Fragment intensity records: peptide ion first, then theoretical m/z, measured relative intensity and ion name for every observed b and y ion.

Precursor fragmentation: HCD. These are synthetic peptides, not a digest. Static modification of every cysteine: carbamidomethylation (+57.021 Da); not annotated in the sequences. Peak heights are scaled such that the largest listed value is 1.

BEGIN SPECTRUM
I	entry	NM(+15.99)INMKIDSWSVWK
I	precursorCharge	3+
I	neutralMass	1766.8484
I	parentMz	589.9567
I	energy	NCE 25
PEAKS
147.113	0.33 "y1"
260.150	0.15 "y4²⁺"
262.086	0.48 "b2"
333.192	0.13 "y2"
353.190	0.02 "y5²⁺"
374.678	0.03 "b6²⁺"
375.170	0.08 "b3"
396.706	0.02 "y6²⁺"
431.220	0.03 "b7²⁺"
432.261	0.04 "y3"
454.219	0.01 "y7²⁺"
488.733	0.04 "b8²⁺"
489.213	0.03 "b4"
510.761	0.02 "y8²⁺"
519.293	0.17 "y4"
574.809	0.10 "y9²⁺"
620.253	0.06 "b5"
640.329	0.10 "y10²⁺"
668.805	0.03 "b11²⁺"
697.350	0.67 "y11²⁺"
705.372	0.08 "y5"
718.339	0.05 "b12²⁺"
748.348	0.03 "b6"
753.892	1.00 "y12²⁺"
792.404	0.14 "y6"
827.410	0.10 "y13²⁺"
907.431	0.19 "y7"
1020.515	0.09 "y8"
1148.610	0.02 "y9"
END SPECTRUM

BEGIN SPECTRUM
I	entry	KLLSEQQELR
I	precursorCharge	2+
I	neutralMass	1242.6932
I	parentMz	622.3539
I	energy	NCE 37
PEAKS
175.119	0.23 "y1"
242.186	0.11 "b2"
288.203	0.29 "y2"
355.270	0.09 "b3"
417.246	0.05 "y3"
442.302	0.02 "b4"
501.764	0.01 "y8²⁺"
545.304	0.09 "y4"
558.306	0.01 "y9²⁺"
571.345	0.02 "b5"
673.363	0.23 "y5"
699.404	0.01 "b6"
802.405	0.16 "y6"
827.462	0.01 "b7"
889.437	0.78 "y7"
956.505	0.01 "b8"
1002.521	1.00 "y8"
1069.589	0.01 "b9"
1115.605	0.47 "y9"
END SPECTRUM

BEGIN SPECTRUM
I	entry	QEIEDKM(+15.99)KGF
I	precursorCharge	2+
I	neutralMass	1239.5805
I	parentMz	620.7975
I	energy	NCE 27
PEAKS
166.086	0.33 "y1"
223.108	0.32 "y2"
258.108	1.00 "b2"
351.203	0.36 "y3"
371.193	0.26 "b3"
498.238	0.34 "y4"
626.333	0.42 "y5"
741.360	0.28 "y6"
743.357	0.24 "b6"
870.403	0.26 "y7"
983.487	0.27 "y8"
END SPECTRUM